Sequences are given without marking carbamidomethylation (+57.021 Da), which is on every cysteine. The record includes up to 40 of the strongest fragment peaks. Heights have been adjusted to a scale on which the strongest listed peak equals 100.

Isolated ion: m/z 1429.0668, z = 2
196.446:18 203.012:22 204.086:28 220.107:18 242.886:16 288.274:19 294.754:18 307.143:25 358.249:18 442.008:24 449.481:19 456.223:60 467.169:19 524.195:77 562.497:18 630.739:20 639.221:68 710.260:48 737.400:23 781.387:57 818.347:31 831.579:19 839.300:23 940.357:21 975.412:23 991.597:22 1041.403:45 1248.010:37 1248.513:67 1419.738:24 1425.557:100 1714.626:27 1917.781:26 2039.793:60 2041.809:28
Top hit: TTCPPFNPLDCEPGTETTEAN[Deamidated]GCCK [fairly confident]
Chemical formula: C115H177N31O46S4; Calculated mass: 2856.1347 Da; Explained intensity: 63%; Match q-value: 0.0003; Taxon: Sparus aurata; Observed mass: 2856.119 Da
Labelled peaks: 307.143 = y2 | 456.223 = int. PPFN | 467.169 = y3 | 524.195 = y4 | 639.221 = y5 | 710.260 = y6 | 818.347 = b7 | 839.300 = y7 | 940.357 = y8 | 1041.403 = y9 | 1248.010 = y22²⁺ | 1248.513 = y22²⁺+i | 1425.557 = y13 | 1714.626 = y15 | 1917.781 = b17 | 2039.793 = y18

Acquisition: The sample derives from Sparus aurata. Sample conditions: material: skin mucus; treatment: hypoxia. Digested with trypsin. Source instrument: Q Exactive.